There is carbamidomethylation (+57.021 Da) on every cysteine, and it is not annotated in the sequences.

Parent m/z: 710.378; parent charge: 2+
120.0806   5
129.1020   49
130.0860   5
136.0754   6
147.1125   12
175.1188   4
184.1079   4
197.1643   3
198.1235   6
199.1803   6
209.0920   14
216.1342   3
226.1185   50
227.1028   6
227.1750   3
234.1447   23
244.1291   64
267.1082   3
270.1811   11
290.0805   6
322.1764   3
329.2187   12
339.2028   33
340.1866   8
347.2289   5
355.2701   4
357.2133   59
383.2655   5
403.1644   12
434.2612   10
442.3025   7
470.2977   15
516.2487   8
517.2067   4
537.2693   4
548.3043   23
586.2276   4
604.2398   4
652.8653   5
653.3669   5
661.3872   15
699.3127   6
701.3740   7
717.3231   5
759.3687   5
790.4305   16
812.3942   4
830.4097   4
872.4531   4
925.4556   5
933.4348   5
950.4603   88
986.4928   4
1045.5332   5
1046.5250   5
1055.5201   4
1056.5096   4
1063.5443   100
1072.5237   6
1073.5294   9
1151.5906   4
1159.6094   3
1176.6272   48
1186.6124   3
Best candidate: DKIICEINSLSK (99%)
PTMs: only the fixed ones | Calculated monoisotopic mass: 1418.7439 Da | Intensity explained: 88% | Cleavages seen: 11 of 11 | Neutral mass: 1418.741 Da | Specificity: one end was not made by the enzyme | Stretches of unproven order: none
Labelled peaks:
120.0806   5 "unknown"
129.1020   49 "y1-H2O+"
130.0860   5 "y1-NH3+"
136.0754   6 "unknown"
147.1125   12 "y1+"
175.1188   4 "unknown"
184.1079   4 "unknown"
197.1643   3 "unknown"
198.1235   6 "unknown"
199.1803   6 "II-CO internal"
209.0920   14 "unknown"
216.1342   3 "a2+"
226.1185   50 "b2-H2O+"
227.1028   6 "b2-NH3+"
227.1750   3 "II internal"
234.1447   23 "y2+"
244.1291   64 "b2+"
267.1082   3 "unknown"
270.1811   11 "unknown"
290.0805   6 "CE internal"
322.1764   3 "unknown"
329.2187   12 "a3+"
339.2028   33 "b3-H2O+"
340.1866   8 "b3-NH3+"
347.2289   5 "y3+"
355.2701   4 "KII internal"
357.2133   59 "b3+"
383.2655   5 "unknown"
403.1644   12 "ICE internal"
434.2612   10 "y4+"
442.3025   7 "a4+"
470.2977   15 "b4+"
516.2487   8 "IICE internal"
517.2067   4 "CEIN internal"
537.2693   4 "b9++"
548.3043   23 "y5+"
586.2276   4 "unknown"
604.2398   4 "unknown"
652.8653   5 "y11++"
653.3669   5 "y11++ 13C"
661.3872   15 "y6+"
699.3127   6 "unknown"
701.3740   7 "precursor-H2O++"
717.3231   5 "unknown"
759.3687   5 "b6+"
790.4305   16 "y7+"
812.3942   4 "unknown"
830.4097   4 "unknown"
872.4531   4 "b7+"
925.4556   5 "unknown"
933.4348   5 "y8-NH3+"
950.4603   88 "y8+"
986.4928   4 "b8+"
1045.5332   5 "y9-H2O+"
1046.5250   5 "y9-NH3+"
1055.5201   4 "b9-H2O+"
1056.5096   4 "b9-NH3+"
1063.5443   100 "y9+"
1072.5237   6 "unknown"
1073.5294   9 "b9+"
1151.5906   4 "unknown"
1159.6094   3 "y10-NH3+"
1176.6272   48 "y10+"
1186.6124   3 "b10+"

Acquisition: The sample is from Prevotella intermedia ATCC 25611 = DSM 20706. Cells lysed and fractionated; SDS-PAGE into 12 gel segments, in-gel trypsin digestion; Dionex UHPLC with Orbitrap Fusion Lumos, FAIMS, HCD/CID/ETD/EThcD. Conditions of this sample: strain: ATCC 25611. Proteolytic enzyme: trypsin. Spectra from Orbitrap Fusion Lumos.